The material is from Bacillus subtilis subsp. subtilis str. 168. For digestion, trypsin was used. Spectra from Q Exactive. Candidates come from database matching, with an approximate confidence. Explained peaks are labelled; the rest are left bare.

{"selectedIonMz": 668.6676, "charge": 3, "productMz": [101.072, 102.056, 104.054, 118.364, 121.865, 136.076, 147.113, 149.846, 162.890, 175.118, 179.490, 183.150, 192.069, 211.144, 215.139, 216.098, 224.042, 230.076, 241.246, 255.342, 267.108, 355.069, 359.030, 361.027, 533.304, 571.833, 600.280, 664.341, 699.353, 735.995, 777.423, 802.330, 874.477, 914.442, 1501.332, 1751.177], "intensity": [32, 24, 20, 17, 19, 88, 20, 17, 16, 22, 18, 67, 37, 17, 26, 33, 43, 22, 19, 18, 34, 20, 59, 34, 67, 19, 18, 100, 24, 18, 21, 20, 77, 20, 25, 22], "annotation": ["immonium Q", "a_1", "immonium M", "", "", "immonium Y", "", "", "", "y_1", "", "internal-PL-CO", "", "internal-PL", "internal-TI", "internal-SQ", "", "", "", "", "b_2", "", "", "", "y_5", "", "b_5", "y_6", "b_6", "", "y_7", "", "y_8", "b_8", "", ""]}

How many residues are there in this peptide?
18 amino acid residues.

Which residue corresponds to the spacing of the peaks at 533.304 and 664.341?
The spacing of 131.037 matches methionine (M), whose residue mass is 131.040.

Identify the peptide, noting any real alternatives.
{"EHIGYVSQESPLMSGTIR": 0.99}

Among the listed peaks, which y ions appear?
y1, y5, y6, y7 and y8.

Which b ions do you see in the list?
b2, b5, b6 and b8.